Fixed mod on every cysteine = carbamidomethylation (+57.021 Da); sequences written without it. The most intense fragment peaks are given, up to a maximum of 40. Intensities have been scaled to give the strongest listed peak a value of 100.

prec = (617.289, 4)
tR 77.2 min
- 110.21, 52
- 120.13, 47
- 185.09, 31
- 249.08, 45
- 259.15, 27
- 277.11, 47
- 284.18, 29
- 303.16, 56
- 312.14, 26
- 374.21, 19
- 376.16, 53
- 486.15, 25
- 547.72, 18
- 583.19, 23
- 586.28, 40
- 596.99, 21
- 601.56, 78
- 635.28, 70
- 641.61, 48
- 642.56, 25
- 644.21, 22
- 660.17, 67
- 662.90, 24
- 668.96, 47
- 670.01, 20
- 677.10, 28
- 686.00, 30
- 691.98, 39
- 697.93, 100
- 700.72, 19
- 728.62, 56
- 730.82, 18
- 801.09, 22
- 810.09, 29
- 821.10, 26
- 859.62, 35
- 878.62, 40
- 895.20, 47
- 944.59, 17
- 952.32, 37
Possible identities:
  M(ox)EVSTFDNAHSFRPMAGVVAHF, almost certain, 99%
Theoretical neutral mass: 2465.1256 Da | Cleavages seen: 11 of 21 | From protein: Opacity protein (N4G62_08545, A0ABU5LQ67)
Fragment matches: 110.21 [H immonium]; 120.13 [F immonium]; 249.08 [a(2)]; 259.15 [b(2)-H2O]; 277.11 [b(2)]; 303.16 [y(2)]; 374.21 [y(3)]; 376.16 [b(3)]; 486.15 [y(13)^3+]; 547.72 [y(15)^3+]; 586.28 [y(16)^3+]; 635.28 [y(17)^3+]; 660.17 [y(12)^2+]; 668.96 [y(18)^3+]; 691.98 [b(12)^2+]; 697.93 [y(19)^3+]; 728.62 [y(13)^2+]; 730.82 [y(20)^3+]; 821.10 [y(15)^2+]; 878.62 [y(16)^2+]; 952.32 [y(17)^2+]

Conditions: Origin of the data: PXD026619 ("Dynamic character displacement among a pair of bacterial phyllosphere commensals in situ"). Species listed for the study: Rhizobium sp. Leaf68 and Sphingomonas sp. Leaf257. enzyme=trypsin. These are HCD spectra acquired on Orbitrap Fusion. Expect fragment mass errors of up to 0.5 m/z.